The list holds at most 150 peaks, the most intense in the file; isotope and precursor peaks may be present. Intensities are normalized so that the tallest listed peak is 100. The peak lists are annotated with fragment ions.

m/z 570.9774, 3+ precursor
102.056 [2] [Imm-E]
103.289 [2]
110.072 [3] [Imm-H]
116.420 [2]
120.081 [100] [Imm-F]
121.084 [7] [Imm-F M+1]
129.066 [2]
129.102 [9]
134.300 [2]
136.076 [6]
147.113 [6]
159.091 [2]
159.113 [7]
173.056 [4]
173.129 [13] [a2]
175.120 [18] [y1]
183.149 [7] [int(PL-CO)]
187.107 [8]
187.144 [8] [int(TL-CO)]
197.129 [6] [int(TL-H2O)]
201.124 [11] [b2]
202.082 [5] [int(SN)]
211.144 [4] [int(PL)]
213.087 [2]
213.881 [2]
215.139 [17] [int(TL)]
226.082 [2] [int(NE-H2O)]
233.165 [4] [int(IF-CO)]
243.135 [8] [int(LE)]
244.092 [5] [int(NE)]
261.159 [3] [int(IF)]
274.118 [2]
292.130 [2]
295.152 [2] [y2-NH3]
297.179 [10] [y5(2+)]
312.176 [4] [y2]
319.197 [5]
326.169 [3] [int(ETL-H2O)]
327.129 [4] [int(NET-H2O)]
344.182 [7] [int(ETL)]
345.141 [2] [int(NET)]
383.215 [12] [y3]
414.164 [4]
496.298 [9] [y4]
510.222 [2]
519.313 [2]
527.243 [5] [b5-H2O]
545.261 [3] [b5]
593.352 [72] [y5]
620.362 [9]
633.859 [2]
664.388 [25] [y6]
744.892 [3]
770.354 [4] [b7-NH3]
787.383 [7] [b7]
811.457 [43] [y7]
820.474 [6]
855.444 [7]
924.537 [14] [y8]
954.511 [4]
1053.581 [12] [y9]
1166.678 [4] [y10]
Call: ISNETLEIFAPLAHR (99%)
PTMs: none | Formula: C77H123N21O23 | Theoretical neutral mass: 1709.9101 Da | Mass error: +0.2 ppm | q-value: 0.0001 | Protein match: GTP pyrophosphokinase (relA, O54408) | Organism: Bacillus subtilis | Precursor neutral mass: 1709.910 Da | Residues the ladder does not order: I1-S2, N3-T5

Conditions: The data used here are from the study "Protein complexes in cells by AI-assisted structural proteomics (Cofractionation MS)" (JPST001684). Species of origin: Bacillus subtilis subsp. subtilis str. 168. Recorded for this sample: strain: 168. The digesting enzyme was trypsin. Spectrometer: Q Exactive.